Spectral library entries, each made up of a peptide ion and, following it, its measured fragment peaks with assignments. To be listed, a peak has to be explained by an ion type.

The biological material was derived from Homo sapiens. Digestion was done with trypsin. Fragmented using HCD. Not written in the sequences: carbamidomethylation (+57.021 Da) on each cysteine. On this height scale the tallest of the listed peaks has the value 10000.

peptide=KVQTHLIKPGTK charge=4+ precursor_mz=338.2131
(110.072, 3608) <imm(H)>
(129.103, 10000) <y1-H2O>
(130.087, 1581) <y1-NH3>
(147.113, 1743) <y1>
(155.082, 582) <internal PG>
(201.622, 3069) <y4 2+>
(223.154, 538) <internal HL-CO>
(228.134, 643) <internal VQ>
(230.151, 365) <y2-H2O>
(239.116, 1006) <internal TH>
(242.185, 387) <internal IK>
(248.161, 720) <y2>
(251.150, 622) <internal HL>
(256.129, 648) <internal PGT>
(289.158, 1404) <b5-NH3 2+>
(305.182, 2727) <y3>
(333.955, 6753) <parent-NH3 4+>
(334.207, 6636) <parent-NH3 4+ 13C>
(345.701, 754) <b6-NH3 2+>
(352.199, 731) <internal THL>
(378.752, 1532) <y7 2+>
(384.224, 1342) <y4-H2O>
(402.236, 8872) <y4>
(407.917, 1487) <y11 3+>
(447.281, 1227) <y8 2+>
(466.241, 411) <internal VQTH>
(497.806, 1476) <y9 2+>
(530.331, 3379) <y5>
(552.830, 2026) <y10-H2O 2+>
(553.325, 3569) <y10-NH3 2+>
(561.836, 707) <y10 2+>
(566.339, 400) <a5>
(576.324, 588) <b5-H2O>
(577.312, 747) <b5-NH3>
(594.343, 659) <b5>
(643.413, 1603) <y6>
(690.392, 640) <b6-NH3>
(756.494, 1721) <y7>
(893.563, 418) <y8>
Estimated confidence: almost certain

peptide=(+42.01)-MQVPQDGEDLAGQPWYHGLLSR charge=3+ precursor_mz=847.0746
(101.072, 3865) <imm(Q)>
(104.053, 531) <imm(M)>
(136.076, 684) <imm(Y)>
(146.064, 1528) <a1>
(174.059, 4292) <b1>
(175.119, 510) <y1>
(198.124, 381) <internal PQ-CO>
(200.140, 996) <internal QV-CO>
(226.119, 1602) <internal PQ>
(228.135, 755) <internal QV>
(262.151, 515) <y2>
(274.122, 535) <a2>
(302.117, 10000) <b2>
(341.146, 1188) <internal PQD>
(373.187, 351) <a3>
(375.236, 473) <y3>
(401.186, 1050) <b3>
(527.211, 1017) <internal PQDGE>
(545.342, 1565) <y5>
(564.802, 1272) <y9 2+>
(642.238, 1415) <internal PQDGED>
(657.341, 349) <y11 2+>
(682.401, 1741) <y6>
(692.861, 303) <y12 2+>
(713.681, 1724) <y19 3+>
(845.464, 1043) <y7>
(899.949, 643) <y16 2+>
(957.463, 707) <y17 2+>
(1012.980, 340) <y18-NH3 2+>
(1031.545, 364) <y8>
(1061.016, 347) <y19-H2O 2+>
(1061.511, 726) <y19-NH3 2+>
(1070.019, 5562) <y19 2+>
(1119.557, 325) <y20 2+>
(1128.598, 4697) <y9>
(1256.657, 360) <y10>
(1313.679, 1543) <y11>
(1384.718, 1022) <y12>
(1497.800, 513) <y13>
Estimated confidence: almost certain

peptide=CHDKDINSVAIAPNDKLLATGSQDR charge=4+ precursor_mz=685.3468
(202.083, 469) <internal NS>
(212.104, 1646) <internal PN>
(244.129, 775) <internal DK>
(298.098, 2651) <b2>
(327.131, 3171) <internal PND>
(398.168, 882) <internal APND>
(413.126, 1116) <b3>
(455.229, 3000) <internal PNDK>
(476.703, 1385) <b8-H2O 2+>
(477.200, 1550) <b8-NH3 2+>
(485.706, 852) <b8 2+>
(505.239, 1296) <y4>
(562.260, 3743) <y5>
(568.312, 1320) <internal PNDKL>
(570.759, 459) <b10 2+>
(656.250, 1293) <b5>
(663.307, 5005) <y6>
(681.392, 1120) <internal PNDKLL>
(707.870, 4719) <y13 2+>
(716.330, 443) <y7-H2O>
(734.345, 8716) <y7>
(734.877, 414) <y14-NH3 2+>
(743.391, 1896) <y14 2+>
(743.891, 1945) <y14 2+ 13C>
(769.337, 732) <b6>
(835.450, 2927) <y16 2+>
(847.428, 10000) <y8>
(883.374, 1045) <b7>
(960.513, 5498) <y9>
(970.415, 917) <b8>
(1088.603, 2003) <y10>
(1123.483, 394) <b10-NH3>
(1140.512, 1093) <b10>
(1203.638, 1478) <y11>
(1317.683, 438) <y12>
(1414.743, 2300) <y13>
Estimated confidence: almost certain

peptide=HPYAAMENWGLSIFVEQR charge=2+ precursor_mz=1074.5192
(110.072, 525) <imm(H)>
(136.076, 107) <imm(Y)>
(175.119, 317) <y1>
(217.109, 127) <b2-H2O>
(233.129, 259) <internal PY-CO>
(235.119, 7313) <b2>
(261.123, 222) <internal PY>
(286.151, 145) <y2-NH3>
(303.178, 1420) <y2>
(332.160, 333) <internal PYA>
(380.172, 4382) <b3-H2O>
(398.182, 241) <b3>
(403.199, 242) <internal PYAA>
(432.220, 794) <y3>
(451.208, 231) <b4-H2O>
(469.220, 215) <b4>
(522.247, 232) <b5-H2O>
(531.289, 524) <y4>
(534.235, 124) <internal PYAAM>
(540.258, 225) <b5>
(663.277, 183) <internal PYAAME>
(671.297, 197) <b6>
(678.357, 1139) <y5>
(782.329, 210) <b7-H2O>
(791.442, 295) <y6>
(800.345, 280) <b7>
(878.473, 913) <y7>
(957.467, 143) <y16 2+>
(991.559, 234) <y8>
(1005.992, 1055) <y17 2+>
(1048.579, 1262) <y9>
(1065.517, 10000) <parent-H2O 2+>
(1100.455, 265) <b9>
(1234.655, 464) <y10>
(1270.561, 158) <b11>
(1348.698, 528) <y11>
(1452.678, 139) <b13-H2O>
(1470.678, 104) <b13>
(1477.749, 285) <y12>
(1608.791, 248) <y13>
(1679.827, 199) <y14>
(1750.859, 1037) <y15>
(1913.925, 1206) <y16>
Estimated confidence: almost certain

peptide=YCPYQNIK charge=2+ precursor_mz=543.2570
(129.102, 612) <y1-H2O>
(130.086, 533) <y1-NH3>
(136.075, 10000) <imm(Y)>
(147.112, 430) <y1>
(296.105, 1106) <a2>
(324.100, 1953) <b2>
(374.242, 707) <y3>
(381.709, 790) <y6 2+>
(389.182, 861) <internal PYQ>
(461.721, 448) <y7 2+>
(502.298, 587) <y4>
(503.221, 1525) <internal PYQN>
(616.307, 957) <internal PYQNI>
(665.359, 933) <y5>
(745.381, 425) <y6-NH3>
(762.411, 8271) <y6>
Estimated confidence: almost certain

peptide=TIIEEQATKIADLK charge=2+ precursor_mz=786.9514
(129.103, 2011) <y1-H2O>
(130.087, 1083) <y1-NH3>
(147.114, 1766) <y1>
(187.145, 10000) <a2>
(215.140, 8679) <b2>
(243.135, 856) <internal IE>
(260.198, 6419) <y2>
(283.142, 1831) <internal QAT-H2O>
(301.152, 2018) <internal QAT>
(328.224, 1062) <b3>
(446.261, 1041) <y4>
(457.268, 709) <b4>
(558.823, 725) <y10 2+>
(559.339, 881) <y5>
(679.886, 6430) <y12 2+>
(859.536, 2865) <y8>
(970.560, 817) <y9-NH3>
(987.597, 1107) <y9>
(1014.554, 637) <b9>
(1116.637, 2835) <y10>
(1245.659, 3814) <y11>
(1313.682, 3279) <b12>
(1358.770, 2795) <y12>
Estimated confidence: almost certain